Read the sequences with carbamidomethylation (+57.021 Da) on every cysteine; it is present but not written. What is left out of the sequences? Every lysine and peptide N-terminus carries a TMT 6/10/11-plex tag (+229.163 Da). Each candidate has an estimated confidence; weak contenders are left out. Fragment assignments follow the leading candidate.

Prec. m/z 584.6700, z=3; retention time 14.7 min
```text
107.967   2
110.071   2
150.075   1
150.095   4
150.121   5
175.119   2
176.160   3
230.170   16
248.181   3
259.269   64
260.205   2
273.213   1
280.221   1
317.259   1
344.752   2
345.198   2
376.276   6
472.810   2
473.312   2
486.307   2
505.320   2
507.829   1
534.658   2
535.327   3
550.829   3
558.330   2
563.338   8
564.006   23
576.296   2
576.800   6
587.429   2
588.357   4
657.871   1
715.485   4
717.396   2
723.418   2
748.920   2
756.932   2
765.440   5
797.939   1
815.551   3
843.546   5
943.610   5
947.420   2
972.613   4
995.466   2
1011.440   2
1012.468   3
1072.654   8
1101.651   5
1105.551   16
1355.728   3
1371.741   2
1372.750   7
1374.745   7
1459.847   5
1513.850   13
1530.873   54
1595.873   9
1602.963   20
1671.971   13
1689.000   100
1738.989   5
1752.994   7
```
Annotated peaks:
376.276 y1
505.320 y2
587.429 b1
715.485 b2
843.546 b3
486.307 b4^2
550.829 b5^2
588.357 y3-64
717.396 y4-64
815.551 a3
563.338 prec-64^3
230.170 intact tag
Hits:
1. KQQQEM(ox)EK, 90%
Chemical formula: C66[13C]12H133N16[15N]3O23S
Explained intensity: 11%
Cleavages seen: 7 of 7
Protein match: Probable spore germination lipoprotein YlaJ (ylaJ, O07634)
Neutral mass: 1750.988 Da

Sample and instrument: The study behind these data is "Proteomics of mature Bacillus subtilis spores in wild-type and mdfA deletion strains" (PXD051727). Derived from Bacillus subtilis PY79. Recorded for this sample: strain: PY79; material: mature spores; extract: high pH reversed-phase peptide fraction; fraction: 3. Digestion enzyme: trypsin. Instrument | Orbitrap Fusion.